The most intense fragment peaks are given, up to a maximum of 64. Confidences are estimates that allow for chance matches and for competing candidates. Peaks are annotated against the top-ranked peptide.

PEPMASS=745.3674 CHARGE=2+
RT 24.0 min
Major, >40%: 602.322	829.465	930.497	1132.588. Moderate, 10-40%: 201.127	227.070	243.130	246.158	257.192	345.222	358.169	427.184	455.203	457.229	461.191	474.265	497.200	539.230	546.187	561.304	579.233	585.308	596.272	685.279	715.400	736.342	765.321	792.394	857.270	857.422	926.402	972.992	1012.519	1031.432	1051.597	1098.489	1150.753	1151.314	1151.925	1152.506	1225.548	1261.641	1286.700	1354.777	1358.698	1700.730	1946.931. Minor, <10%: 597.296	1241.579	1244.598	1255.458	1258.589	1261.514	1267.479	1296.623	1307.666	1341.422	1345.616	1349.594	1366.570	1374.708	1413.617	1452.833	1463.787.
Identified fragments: 246.158 y2 +AR | 345.222 y3 +V | 474.265 y4 +E | 602.322 y5 +Q | 715.400 y6 +L | 829.465 y7 +N | 930.497 y8 +T | 1132.588 y10 +CV | 1261.641 y11 +E | 1374.708 y12 +L | 358.169 b3 +DLE | 1244.598 b11 | 457.229 y4-NH3 | 585.308 y5-NH3 | 1012.519 y9-NH3 | 201.127 a2 | 736.342 precursor-H2O 2+
Possible sequences:
- DLECVTNLQEVAR (99%)
Modifications: none
Elemental formula: C61H104N18O23S
Calculated monoisotopic mass: 1488.7242 Da
Mass error: -2.7 ppm
Share of listed intensity explained: 45%
Cleavages seen: 10 of 12
Protein's organism: Homo sapiens
Measured neutral mass: 1488.720 Da
Residues whose order the peaks leave open: C4-V5, A12-R13

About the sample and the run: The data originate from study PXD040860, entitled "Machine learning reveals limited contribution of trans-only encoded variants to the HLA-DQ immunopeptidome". The sample is from Homo sapiens. The sample: run type: fraction series; strain: IHW09093; material: HLA-homozygous B lymphoblastoid cells; medium: RPMI with 15% fetal bovine serum and sodium pyruvate; extract: HLA-DQ-bound peptides (SPVL3 antibody affinity eluate); fraction: RP-HPLC fraction 21. Protease digestion: not performed. Spectrometer: TripleTOF 5600.